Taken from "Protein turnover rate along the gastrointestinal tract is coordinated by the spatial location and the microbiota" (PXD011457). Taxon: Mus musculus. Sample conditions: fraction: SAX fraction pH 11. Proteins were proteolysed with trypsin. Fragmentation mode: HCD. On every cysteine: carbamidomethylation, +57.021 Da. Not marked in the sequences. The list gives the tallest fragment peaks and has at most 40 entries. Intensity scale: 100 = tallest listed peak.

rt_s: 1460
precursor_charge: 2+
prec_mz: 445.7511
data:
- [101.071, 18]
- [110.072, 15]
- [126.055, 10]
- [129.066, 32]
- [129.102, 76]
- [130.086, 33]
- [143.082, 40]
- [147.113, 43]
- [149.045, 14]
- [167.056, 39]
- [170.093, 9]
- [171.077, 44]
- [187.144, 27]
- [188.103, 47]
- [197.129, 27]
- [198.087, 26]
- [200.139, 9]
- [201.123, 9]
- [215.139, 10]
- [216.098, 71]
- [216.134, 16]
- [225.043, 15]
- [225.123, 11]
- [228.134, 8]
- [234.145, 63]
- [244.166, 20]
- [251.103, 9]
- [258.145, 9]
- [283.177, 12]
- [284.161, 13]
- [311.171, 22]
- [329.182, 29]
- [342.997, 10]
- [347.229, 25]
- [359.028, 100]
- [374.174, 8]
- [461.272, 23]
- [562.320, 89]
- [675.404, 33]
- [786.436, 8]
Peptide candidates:
1. NTITNLSK, confident
PTMs: none
Elemental formula: C37H67N11O14
Precursor error: +0.8 ppm
Explained intensity: 61%
Cleavages seen: 6 of 7
Protein match: DNA topoisomerase 1 (Top1, Q04750)
Position in protein: 294-301
Organism: Mus musculus
Measured neutral mass: 889.488 Da
Residues whose order the peaks leave open: N1-T2
Assigned peaks: 129.102 (y1-18), 130.086 (y1-17), 147.113 (y1), 187.144 (int. TI-28), 188.103 (a2), 197.129 (int. TI-18), 198.087 (b2-18), 200.139 (int. NL-28), 201.123 (int. LS), 215.139 (int. TI), 216.098 (b2), 216.134 (y2-18), 228.134 (int. NL), 234.145 (y2), 311.171 (b3-18), 329.182 (b3), 347.229 (y3), 461.272 (y4), 562.320 (y5), 675.404 (y6)